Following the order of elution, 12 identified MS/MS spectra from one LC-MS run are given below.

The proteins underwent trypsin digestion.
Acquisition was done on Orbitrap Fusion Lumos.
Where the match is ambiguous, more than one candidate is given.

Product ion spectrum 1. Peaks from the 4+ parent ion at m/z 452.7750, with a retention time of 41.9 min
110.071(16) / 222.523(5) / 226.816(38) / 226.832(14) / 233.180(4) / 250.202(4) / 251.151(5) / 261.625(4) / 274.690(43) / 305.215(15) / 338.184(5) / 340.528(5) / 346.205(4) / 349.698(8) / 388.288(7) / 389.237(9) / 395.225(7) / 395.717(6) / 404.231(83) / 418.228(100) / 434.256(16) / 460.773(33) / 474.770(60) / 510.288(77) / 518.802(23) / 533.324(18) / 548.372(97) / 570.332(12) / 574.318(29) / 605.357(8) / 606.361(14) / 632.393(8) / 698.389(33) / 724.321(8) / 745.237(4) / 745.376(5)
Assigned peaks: 548.37: y_2 +PK(+304.21), 274.69: y_2 2+, 570.33: b_2 +(+304.21)-HQ, 698.39: b_3 +Q, 349.70: b_3 2+, 418.23: b_4 2+ +H, 474.77: b_5 2+ +L, 510.29: b_6 2+ +A, 340.53: b_6 3+, 574.32: b_7 2+ +Q, 251.15: int. HL, 110.07: immonium H, 305.22: whole tag
Sequences that fit:
- (+304.21)-HQQHLAQLPK(+304.21) | 99%

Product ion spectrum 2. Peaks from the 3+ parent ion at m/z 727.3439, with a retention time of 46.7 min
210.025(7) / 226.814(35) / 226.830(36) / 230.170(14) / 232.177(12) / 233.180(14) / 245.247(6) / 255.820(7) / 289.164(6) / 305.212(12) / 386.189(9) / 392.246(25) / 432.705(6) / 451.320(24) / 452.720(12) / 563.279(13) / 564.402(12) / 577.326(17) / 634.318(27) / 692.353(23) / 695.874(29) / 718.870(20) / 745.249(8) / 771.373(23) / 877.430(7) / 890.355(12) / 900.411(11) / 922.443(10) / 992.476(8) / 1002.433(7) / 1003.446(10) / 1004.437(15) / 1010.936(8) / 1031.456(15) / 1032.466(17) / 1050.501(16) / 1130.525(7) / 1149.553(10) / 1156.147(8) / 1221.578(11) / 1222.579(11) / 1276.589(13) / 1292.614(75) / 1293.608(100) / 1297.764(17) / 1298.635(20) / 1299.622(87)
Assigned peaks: 563.28: y_5, 634.32: y_6 +A, 771.37: y_7 +H, 386.19: y_7 2+, 900.41: y_8 +E, 1031.46: y_9 +M, 1130.53: y_10 +V, 392.25: b_1 +(+304.21)-S, 577.33: b_3 +GQ, 692.35: b_4 +D, 922.44: b_6 +TE, 1050.50: b_7 +Q, 305.21: whole tag, 1032.47: y_9 isotope
Sequences that fit:
- (+304.21)-SGQDTEQVMEHAESATR | 99%

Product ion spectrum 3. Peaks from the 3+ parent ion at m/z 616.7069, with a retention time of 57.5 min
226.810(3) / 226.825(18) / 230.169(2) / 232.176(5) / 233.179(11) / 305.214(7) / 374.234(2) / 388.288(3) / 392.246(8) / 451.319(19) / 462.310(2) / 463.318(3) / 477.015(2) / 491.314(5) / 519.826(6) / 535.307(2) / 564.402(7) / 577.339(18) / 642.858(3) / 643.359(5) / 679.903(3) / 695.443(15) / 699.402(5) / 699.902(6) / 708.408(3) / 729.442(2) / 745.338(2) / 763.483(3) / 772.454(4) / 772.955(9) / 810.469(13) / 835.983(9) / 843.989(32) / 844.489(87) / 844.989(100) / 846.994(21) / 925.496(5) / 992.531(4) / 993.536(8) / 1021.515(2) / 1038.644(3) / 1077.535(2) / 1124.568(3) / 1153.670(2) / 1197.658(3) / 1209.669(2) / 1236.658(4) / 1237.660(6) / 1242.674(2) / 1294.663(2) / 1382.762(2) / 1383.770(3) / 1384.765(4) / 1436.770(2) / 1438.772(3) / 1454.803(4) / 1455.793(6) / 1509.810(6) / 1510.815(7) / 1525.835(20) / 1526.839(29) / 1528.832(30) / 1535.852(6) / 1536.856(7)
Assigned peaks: 451.32: y_1 +K(+304.21), 564.40: y_2 +L, 695.44: y_3 +M, 810.47: y_4 +D, 925.50: y_5 +D, 392.25: b_1 +(+304.21)-S, 491.31: b_2 +V, 462.31: b_3 2+ +K(+304.21), 1038.64: b_4 +D, 519.83: b_4 2+, 1153.67: b_5 +D, 577.34: b_5 2+, 642.86: b_6 2+ +M, 699.40: b_7 2+ +L, 463.32: a_2, 305.21: whole tag, 699.90: b_7 2+ isotope
Sequences that fit:
- (+304.21)-SVK(+304.21)DDMLK(+304.21) | 99%

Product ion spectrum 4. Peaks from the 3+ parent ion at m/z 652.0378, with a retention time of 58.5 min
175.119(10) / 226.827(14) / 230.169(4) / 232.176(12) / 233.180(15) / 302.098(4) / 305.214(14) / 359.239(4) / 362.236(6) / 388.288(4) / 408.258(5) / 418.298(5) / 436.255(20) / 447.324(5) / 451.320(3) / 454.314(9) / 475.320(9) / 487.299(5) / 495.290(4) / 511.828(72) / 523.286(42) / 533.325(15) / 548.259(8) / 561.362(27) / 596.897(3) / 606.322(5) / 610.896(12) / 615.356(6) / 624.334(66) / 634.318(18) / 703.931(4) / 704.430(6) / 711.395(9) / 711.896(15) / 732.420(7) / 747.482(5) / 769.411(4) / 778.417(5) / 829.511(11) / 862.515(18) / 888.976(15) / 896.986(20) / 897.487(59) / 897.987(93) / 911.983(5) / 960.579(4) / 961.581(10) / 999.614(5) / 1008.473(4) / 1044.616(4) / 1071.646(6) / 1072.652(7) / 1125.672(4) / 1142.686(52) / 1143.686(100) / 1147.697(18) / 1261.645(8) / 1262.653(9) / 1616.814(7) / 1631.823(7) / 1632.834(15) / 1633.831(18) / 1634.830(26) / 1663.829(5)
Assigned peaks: 175.12: y_1 +R, 548.26: y_4 +QMN, 711.40: y_9 2+, 418.30: b_1 +(+304.21)-L, 533.33: b_2 +D, 732.42: b_4 +AQ, 703.93: b_7 2+ +LK(+304.21)E, 704.43: a_4, 305.21: whole tag, 711.90: y_9 2+ isotope
Sequences that fit:
- (+304.21)-LDAQLK(+304.21)EQMNR | 90%

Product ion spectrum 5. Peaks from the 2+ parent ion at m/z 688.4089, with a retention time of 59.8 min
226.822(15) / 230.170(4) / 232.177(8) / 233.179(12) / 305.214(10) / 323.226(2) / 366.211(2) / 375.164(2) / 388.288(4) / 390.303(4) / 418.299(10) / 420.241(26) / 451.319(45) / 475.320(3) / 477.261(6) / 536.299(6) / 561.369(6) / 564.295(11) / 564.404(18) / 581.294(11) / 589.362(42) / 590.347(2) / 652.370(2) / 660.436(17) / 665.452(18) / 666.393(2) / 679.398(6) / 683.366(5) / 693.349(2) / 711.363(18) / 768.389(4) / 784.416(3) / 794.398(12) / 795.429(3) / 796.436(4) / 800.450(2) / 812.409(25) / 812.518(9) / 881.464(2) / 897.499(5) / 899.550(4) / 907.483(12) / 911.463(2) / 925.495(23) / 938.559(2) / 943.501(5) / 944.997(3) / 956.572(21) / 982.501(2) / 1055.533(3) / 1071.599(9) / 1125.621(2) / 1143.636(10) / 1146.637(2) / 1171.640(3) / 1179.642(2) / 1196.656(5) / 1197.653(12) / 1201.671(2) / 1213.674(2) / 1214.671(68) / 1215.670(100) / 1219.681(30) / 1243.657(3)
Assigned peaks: 451.32: y_1 +K(+304.21), 564.40: y_2 +I, 665.45: y_3 +T, 812.52: y_4 +F, 899.55: y_5 +S, 956.57: y_6 +G, 420.24: b_1 +(+304.21)-D, 477.26: b_2 +G, 564.30: b_3 +S, 711.36: b_4 +F, 812.41: b_5 +T, 925.50: b_6 +I, 938.56: y_6-H2O, 693.35: b_4-H2O, 794.40: b_5-H2O, 907.48: b_6-H2O, 536.30: a_3, 683.37: a_4, 784.42: a_5, 897.50: a_6, 679.40: parent-H2O 2+, 305.21: whole tag
Sequences that fit:
- (+304.21)-DGSFTIK(+304.21) | 98%

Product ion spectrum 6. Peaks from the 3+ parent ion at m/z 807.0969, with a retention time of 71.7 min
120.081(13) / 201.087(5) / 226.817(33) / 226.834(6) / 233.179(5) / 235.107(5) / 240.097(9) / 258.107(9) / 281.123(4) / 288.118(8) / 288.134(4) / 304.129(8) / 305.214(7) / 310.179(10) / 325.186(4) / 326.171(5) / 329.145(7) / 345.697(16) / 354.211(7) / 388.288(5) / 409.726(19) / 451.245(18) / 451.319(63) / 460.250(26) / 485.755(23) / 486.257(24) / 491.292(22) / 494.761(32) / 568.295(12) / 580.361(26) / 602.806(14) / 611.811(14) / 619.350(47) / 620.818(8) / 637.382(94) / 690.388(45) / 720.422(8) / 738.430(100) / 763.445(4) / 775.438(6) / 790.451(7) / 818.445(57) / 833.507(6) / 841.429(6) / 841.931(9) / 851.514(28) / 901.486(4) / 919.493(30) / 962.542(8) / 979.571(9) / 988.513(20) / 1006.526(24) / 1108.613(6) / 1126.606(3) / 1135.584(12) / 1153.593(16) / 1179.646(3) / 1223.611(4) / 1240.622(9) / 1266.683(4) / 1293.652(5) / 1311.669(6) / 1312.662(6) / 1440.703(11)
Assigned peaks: 451.32: y_1 +K(+304.21), 580.36: y_2 +E, 637.38: y_3 +G, 738.43: y_4 +T, 851.51: y_5 +L, 979.57: y_6 +Q, 1108.61: y_7 +E, 1179.65: y_8 +A, 1266.68: y_9 +S, 491.29: b_1 +(+304.21)-W, 619.35: b_2 +Q, 690.39: b_3 +A, 818.45: b_4 +Q, 919.49: b_5 +T, 1006.53: b_6 +S, 1153.59: b_7 +F, 1240.62: b_8 +S, 1311.67: b_9 +A, 1440.70: b_10 +E, 720.42: y_4-H2O, 833.51: y_5-H2O, 962.54: y_6-NH3, 901.49: b_5-H2O, 988.51: b_6-H2O, 1135.58: b_7-H2O, 1293.65: b_9-H2O, 790.45: a_4, 201.09: int. AE, 235.11: int. SF, 240.10: int. EQ-H2O, 258.11: int. EQ, 288.12: int. SAE, 329.15: int. AEQ, 120.08: immonium F, 305.21: whole tag, 1312.66: b_9 isotope
Sequences that fit:
- (+304.21)-WQAQTSFSAEQLTGEK(+304.21) | 99%

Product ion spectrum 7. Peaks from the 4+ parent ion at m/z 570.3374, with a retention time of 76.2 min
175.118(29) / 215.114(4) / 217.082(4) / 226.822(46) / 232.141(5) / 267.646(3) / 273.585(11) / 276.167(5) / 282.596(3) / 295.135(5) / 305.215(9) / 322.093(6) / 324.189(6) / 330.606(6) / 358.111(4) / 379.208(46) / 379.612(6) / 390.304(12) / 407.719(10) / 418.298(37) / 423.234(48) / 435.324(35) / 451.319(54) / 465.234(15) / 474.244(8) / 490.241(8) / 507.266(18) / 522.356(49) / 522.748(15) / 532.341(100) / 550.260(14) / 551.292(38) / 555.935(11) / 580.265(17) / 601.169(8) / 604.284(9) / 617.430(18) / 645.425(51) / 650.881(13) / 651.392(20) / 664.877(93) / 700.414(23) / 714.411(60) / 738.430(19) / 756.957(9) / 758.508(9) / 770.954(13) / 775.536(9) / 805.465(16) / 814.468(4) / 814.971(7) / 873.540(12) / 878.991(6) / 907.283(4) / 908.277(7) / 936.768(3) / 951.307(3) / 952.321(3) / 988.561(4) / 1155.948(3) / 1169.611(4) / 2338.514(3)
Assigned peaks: 451.32: y_1 +K(+304.21), 522.36: y_2 +A, 651.39: y_3 +E, 738.43: y_4 +S, 664.88: b_10 2+, 714.41: b_11 2+ +V, 770.95: b_12 2+ +L, 814.47: b_13 2+ +S, 878.99: b_14 2+ +E, 805.47: b_13-H2O 2+, 305.22: whole tag, 814.97: b_13 2+ isotope
Sequences that fit:
- (+304.21)-GDLVSRPIGEVLSEAK(+304.21) | 90%

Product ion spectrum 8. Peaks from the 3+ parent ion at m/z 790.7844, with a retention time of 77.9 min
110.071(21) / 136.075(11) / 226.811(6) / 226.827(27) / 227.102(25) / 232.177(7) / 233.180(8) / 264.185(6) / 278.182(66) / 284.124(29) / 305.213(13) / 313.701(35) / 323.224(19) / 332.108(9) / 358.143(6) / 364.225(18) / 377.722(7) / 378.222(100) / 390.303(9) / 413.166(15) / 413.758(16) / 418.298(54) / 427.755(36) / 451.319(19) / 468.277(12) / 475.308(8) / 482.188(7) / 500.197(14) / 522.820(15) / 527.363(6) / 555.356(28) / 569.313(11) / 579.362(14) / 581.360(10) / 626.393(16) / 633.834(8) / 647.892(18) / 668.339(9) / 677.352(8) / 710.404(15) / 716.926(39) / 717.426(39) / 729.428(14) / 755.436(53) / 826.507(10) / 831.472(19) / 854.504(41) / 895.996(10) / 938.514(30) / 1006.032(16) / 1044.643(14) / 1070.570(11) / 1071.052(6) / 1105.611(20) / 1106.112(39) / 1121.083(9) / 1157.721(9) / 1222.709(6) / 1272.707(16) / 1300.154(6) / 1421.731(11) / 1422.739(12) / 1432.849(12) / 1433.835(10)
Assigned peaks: 475.31: y_5 2+, 1222.71: y_8 +SAD, 1432.85: y_10 +PL, 716.93: y_10 2+, 468.28: b_1 +(+304.21)-Y, 581.36: b_2 +L, 710.40: b_3 +E, 938.51: b_5 +ID, 136.08: immonium Y, 305.21: whole tag, 717.43: y_10 2+ isotope
Sequences that fit:
- (+304.21)-YLEIDPLSADK(+304.21)TQLR | 90%

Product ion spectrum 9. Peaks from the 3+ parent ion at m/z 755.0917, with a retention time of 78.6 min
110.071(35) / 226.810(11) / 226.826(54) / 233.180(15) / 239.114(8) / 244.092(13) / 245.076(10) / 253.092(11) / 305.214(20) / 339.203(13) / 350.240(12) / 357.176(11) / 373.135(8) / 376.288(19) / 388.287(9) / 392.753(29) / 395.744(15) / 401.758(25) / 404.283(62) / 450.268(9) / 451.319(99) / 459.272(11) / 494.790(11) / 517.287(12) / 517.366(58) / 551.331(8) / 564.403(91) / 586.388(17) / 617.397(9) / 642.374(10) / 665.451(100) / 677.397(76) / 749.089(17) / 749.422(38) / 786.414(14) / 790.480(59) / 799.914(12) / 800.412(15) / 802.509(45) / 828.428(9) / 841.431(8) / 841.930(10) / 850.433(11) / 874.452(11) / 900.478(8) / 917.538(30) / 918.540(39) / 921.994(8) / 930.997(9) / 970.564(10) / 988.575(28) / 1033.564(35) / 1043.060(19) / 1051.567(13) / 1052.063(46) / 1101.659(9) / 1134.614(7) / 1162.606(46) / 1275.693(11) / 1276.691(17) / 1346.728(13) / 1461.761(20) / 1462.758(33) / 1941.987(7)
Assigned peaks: 451.32: y_1 +K(+304.21), 564.40: y_2 +L, 665.45: y_3 +T, 802.51: y_4 +H, 401.76: y_4 2+, 917.54: y_5 +D, 459.27: y_5 2+, 988.58: y_6 +A, 494.79: y_6 2+, 1101.66: y_7 +I, 551.33: y_7 2+, 404.28: b_1 +(+304.21)-V, 517.37: b_2 +L, 677.40: b_3 +C(+57.02), 790.48: b_4 +L, 918.54: b_5 +Q, 1033.56: b_6 +D, 1162.61: b_7 +E, 1275.69: b_8 +I, 1346.73: b_9 +A, 1461.76: b_10 +D, 799.91: b_11 2+ +H, 850.43: b_12 2+ +T, 392.75: y_4-H2O 2+, 450.27: y_5-H2O 2+, 970.56: y_6-H2O, 841.43: b_12-H2O 2+, 376.29: a_1, 1134.61: a_7, 749.09: parent-H2O 3+, 749.42: parent-NH3 3+, 239.11: int. HT, 244.09: int. QD, 245.08: int. DE, 253.09: int. DH, 357.18: int. LQD, 373.14: int. QDE, 110.07: immonium H, 305.21: whole tag, 800.41: b_11 2+ isotope, 841.93: b_12-H2O 2+ isotope, 1462.76: b_10 isotope
Sequences that fit:
- (+304.21)-VLC(+57.02)LQDEIADHTLK(+304.21) | 99%

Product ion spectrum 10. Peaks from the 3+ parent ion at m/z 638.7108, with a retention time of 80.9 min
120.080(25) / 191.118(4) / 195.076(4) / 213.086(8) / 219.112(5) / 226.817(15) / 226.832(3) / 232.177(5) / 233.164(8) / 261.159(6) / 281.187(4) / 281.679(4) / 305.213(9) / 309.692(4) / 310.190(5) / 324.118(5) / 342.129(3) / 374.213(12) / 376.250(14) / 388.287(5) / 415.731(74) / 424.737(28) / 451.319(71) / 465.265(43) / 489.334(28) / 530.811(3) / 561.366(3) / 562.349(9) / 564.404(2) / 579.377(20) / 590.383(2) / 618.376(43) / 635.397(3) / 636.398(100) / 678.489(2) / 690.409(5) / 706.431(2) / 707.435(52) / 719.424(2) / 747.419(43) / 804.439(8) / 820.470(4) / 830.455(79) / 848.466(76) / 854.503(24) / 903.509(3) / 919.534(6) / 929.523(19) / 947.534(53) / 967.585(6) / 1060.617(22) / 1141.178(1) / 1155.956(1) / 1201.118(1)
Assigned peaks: 451.32: y_1 +K(+304.21), 579.38: y_2 +Q, 636.40: y_3 +G, 707.44: y_4 +A, 854.50: y_5 +F, 967.59: y_6 +L, 376.25: b_1 +(+304.21)-A, 489.33: b_2 +L, 618.38: b_3 +E, 747.42: b_4 +E, 848.47: b_5 +T, 947.53: b_6 +V, 1060.62: b_7 +L, 561.37: y_2-H2O, 562.35: y_2-NH3, 281.68: y_2-NH3 2+, 310.19: y_3-NH3 2+, 690.41: y_4-NH3, 830.46: b_5-H2O, 929.52: b_6-H2O, 590.38: a_3, 719.42: a_4, 820.47: a_5, 919.53: a_6, 191.12: int. FA-CO, 219.11: int. FA, 233.16: int. LF-CO, 261.16: int. LF, 120.08: immonium F, 305.21: whole tag
Sequences that fit:
- (+304.21)-ALEETVLFAGQK(+304.21) | 99%

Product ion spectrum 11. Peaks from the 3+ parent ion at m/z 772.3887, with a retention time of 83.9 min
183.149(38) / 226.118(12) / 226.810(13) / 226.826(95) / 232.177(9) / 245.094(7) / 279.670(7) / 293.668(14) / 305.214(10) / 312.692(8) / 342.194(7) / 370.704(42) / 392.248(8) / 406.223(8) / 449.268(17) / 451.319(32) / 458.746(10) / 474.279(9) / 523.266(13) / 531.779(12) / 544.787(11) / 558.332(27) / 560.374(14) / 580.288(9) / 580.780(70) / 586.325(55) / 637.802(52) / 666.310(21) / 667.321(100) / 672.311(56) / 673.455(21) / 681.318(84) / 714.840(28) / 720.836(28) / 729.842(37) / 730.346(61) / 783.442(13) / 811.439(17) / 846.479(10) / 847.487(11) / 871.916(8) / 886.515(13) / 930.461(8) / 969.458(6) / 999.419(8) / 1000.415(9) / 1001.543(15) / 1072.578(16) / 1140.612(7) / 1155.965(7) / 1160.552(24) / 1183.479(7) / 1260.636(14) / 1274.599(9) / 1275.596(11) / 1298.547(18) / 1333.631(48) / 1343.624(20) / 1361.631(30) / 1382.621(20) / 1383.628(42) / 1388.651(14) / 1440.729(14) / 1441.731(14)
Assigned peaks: 474.28: y_3 +LWR, 886.52: y_7, 1001.54: y_8 +D, 1072.58: y_9 +A, 1260.64: y_11 +GM, 392.25: b_1 +(+304.21)-S, 449.27: b_2 +G, 586.33: b_3 +H, 293.67: b_3 2+, 342.19: b_4 2+ +P, 370.70: b_5 2+ +G, 811.44: b_6 +A, 406.22: b_6 2+, 871.92: b_15 2+, 1440.73: y_13-CH4SO, 558.33: a_3, 783.44: a_6, 305.21: whole tag, 1441.73: y_13-CH4SO isotope
Sequences that fit:
- (+304.21)-SGHPGAPM(+15.99)GMADIAEVLWR | 95%
- (+304.21)-SGHPGAPMGM(+15.99)ADIAEVLWR | 5%

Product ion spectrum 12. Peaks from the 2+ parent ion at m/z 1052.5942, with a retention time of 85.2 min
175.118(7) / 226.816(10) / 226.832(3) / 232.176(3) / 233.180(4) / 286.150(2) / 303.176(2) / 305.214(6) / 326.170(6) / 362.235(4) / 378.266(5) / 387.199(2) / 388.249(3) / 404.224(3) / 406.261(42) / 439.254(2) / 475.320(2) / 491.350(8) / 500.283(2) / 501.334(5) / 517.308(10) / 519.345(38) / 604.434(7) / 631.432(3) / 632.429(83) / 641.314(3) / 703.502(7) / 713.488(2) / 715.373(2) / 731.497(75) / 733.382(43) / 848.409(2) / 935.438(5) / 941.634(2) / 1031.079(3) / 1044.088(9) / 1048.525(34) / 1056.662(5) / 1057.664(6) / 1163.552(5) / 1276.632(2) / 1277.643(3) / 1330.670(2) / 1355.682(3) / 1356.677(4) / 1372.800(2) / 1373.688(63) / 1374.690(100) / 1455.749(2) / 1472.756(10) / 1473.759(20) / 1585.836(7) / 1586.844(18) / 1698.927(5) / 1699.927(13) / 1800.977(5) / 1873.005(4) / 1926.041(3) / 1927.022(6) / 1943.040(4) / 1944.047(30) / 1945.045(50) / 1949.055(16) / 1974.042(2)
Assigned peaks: 175.12: y_1 +R, 303.18: y_2 +Q, 404.22: y_3 +T, 517.31: y_4 +L, 733.38: y_6 +SE, 848.41: y_7 +D, 935.44: y_8 +S, 1048.53: y_9 +I, 1163.55: y_10 +D, 1276.63: y_11 +I, 1373.69: y_12 +P, 1472.76: y_13 +V, 1585.84: y_14 +L, 1698.93: y_15 +I, 406.26: b_1 +(+304.21)-T, 519.35: b_2 +I, 632.43: b_3 +L, 731.50: b_4 +V, 941.63: b_6 +PI, 1056.66: b_7 +D, 286.15: y_2-NH3, 387.20: y_3-NH3, 500.28: y_4-NH3, 715.37: y_6-H2O, 1355.68: y_12-H2O, 501.33: b_2-H2O, 713.49: b_4-H2O, 378.27: a_1, 491.35: a_2, 604.43: a_3, 703.50: a_4, 1044.09: parent-NH3 2+, 326.17: int. PID, 439.25: int. PIDI, 641.31: int. PIDISD, 305.21: whole tag, 1057.66: b_7 isotope, 1277.64: y_11 isotope, 1356.68: y_12-H2O isotope, 1374.69: y_12 isotope
Sequences that fit:
- (+304.21)-TILVPIDISDSELTQR | 99%